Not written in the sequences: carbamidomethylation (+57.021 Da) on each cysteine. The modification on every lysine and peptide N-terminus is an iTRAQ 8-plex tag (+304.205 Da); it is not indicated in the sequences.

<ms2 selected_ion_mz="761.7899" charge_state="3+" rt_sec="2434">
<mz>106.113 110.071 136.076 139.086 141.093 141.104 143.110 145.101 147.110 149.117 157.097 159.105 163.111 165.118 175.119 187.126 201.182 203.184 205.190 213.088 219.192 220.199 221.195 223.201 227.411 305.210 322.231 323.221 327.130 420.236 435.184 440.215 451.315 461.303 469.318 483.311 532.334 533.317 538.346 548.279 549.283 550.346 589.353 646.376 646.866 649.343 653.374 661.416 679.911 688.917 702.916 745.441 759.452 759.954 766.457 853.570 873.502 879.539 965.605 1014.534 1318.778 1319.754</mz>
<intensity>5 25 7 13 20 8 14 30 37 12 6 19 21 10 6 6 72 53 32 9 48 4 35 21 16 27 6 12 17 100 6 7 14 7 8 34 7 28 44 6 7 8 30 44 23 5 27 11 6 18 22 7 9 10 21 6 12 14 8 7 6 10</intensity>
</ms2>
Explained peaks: 420.236 is b1, 538.346 is y2, 646.376 is b6 2+, 483.311 is b3 2+, 589.353 is b5 2+, 533.317 is b2, 305.210 is cleaved tag, 653.374 is y3, 702.916 is b7 2+, 766.457 is y4, 327.130 is internal-PDN, 879.539 is y5, 451.315 is y1, 873.502 is b10 2+, 759.954 is b8 2+ iso1, 759.452 is b8 2+, 965.605 is b3
Sequence: DIKPDNLLLDSK
P(correct): 99%
Modifications: only the fixed ones | Molecular formula: C81[13C]21H175N24[15N]3O30 | Monoisotopic mass: 2282.3614 Da | Precursor mass error: -5.9 ppm | Matched intensity: 40% | Cleavages seen: 10 of 11 | Species: Capra hircus | Observed mass: 2282.348 Da | Stretches of unproven order: P4-D5

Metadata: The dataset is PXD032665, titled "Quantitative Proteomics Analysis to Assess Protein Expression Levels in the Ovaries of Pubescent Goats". Organism of origin: Capra hircus. Conditions of this sample: strain: Anhui white goat; material: ovary; itraq mix: prepubertal and pubertal ovaries. Protein digestion was performed with trypsin. Source instrument: Q Exactive HF.